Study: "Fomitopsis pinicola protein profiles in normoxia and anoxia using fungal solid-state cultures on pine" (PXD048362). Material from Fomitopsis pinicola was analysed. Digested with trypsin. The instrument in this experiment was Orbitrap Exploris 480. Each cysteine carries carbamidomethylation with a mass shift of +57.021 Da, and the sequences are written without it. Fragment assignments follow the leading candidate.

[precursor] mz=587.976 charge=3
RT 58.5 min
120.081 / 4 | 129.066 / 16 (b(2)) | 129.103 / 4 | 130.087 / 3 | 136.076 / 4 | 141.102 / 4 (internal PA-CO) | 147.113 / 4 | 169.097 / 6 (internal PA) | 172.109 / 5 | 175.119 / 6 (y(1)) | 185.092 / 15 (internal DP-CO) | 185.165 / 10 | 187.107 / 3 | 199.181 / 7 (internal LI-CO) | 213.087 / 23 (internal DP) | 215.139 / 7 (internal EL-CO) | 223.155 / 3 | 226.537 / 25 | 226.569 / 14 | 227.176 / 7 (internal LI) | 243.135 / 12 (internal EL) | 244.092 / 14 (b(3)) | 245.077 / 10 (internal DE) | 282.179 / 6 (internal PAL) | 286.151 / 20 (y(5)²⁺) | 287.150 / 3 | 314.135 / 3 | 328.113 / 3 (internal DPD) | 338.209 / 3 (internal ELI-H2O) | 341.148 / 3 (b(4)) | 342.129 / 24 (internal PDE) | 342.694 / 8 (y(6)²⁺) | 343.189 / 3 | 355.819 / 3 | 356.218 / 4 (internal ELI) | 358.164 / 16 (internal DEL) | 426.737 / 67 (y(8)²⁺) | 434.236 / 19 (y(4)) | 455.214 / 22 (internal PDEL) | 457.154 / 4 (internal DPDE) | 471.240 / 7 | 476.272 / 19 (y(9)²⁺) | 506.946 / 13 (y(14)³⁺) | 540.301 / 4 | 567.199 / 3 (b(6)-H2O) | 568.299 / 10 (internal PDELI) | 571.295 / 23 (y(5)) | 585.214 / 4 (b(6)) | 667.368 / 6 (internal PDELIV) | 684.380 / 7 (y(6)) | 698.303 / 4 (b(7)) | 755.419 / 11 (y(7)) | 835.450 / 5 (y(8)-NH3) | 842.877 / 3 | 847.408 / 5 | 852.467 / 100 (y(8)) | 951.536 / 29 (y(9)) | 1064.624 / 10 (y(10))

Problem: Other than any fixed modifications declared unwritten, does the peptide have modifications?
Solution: Negative.

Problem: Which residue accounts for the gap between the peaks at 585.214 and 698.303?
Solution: The gap is 113.089, which matches leucine or isoleucine (L/I), residue mass 113.084.

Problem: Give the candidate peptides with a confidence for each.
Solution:
1. AGDPDELIVPALHGTTR [0.99]